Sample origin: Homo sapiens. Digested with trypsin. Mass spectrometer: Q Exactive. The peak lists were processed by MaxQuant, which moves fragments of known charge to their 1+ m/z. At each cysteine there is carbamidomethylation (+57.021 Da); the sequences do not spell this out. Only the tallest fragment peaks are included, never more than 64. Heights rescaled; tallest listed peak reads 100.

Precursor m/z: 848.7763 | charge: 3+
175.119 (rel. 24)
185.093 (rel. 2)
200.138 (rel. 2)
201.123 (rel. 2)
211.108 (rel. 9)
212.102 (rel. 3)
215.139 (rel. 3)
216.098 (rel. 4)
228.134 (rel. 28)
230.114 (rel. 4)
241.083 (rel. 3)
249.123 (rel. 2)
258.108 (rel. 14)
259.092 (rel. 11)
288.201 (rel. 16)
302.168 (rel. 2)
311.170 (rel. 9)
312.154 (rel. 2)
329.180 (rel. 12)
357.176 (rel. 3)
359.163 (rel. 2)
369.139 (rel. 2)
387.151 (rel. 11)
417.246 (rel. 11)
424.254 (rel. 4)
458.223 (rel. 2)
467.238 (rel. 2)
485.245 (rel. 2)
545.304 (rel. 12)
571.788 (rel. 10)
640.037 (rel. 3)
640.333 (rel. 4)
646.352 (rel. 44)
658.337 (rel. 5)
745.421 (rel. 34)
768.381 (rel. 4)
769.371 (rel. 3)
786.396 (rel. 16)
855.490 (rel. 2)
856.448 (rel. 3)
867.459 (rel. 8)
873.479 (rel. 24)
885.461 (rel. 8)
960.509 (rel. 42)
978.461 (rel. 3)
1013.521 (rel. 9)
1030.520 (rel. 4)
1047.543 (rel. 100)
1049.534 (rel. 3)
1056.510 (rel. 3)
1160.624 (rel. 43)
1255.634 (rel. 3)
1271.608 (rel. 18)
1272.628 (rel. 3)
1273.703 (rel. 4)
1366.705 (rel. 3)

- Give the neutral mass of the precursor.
  In daltons, 2543.307, from (m/z − 1.00728) × 3.

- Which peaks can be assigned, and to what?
  175.119 → y1 +R
288.201 → y2 +L
417.246 → y3 +E
545.304 → y4 +Q
646.352 → y5 +T
745.421 → y6 +V
873.479 → y7 +Q
960.509 → y8 +S
1047.543 → y9 +S
1160.624 → y10 +L
1273.703 → y11 +L
228.134 → b2 +VQ
329.180 → b3 +T
658.337 → b6 +LSE
786.396 → b7 +Q
885.461 → b8 +V
1013.521 → b9 +Q
1271.608 → b11 +EE
856.448 → y7-17
1030.520 → y9-17
211.108 → b2-17
311.170 → b3-18
312.154 → b3-17
424.254 → b4-18
640.333 → b6-18
768.381 → b7-18
769.371 → b7-17
867.459 → b8-18
1366.705 → b12-18
200.138 → a2
201.123 → internal-LS
212.102 → internal-QT-18
215.139 → internal-TL
216.098 → internal-SQ
230.114 → internal-QT
241.083 → internal-EE-18
258.108 → internal-EQ
259.092 → internal-EE
302.168 → internal-TLS
357.176 → internal-EQV
369.139 → internal-QEE-18
387.151 → internal-QEE
458.223 → internal-LSEQ

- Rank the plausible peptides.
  {"VQTLSEQVQEELLSSQVTQELR": "99%"}

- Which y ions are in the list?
  y1, y2, y3, y4, y5, y6, y7, y8, y9, y10 and y11.

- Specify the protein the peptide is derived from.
  Apolipoprotein E (APOE, P02649), residues 58 to 79.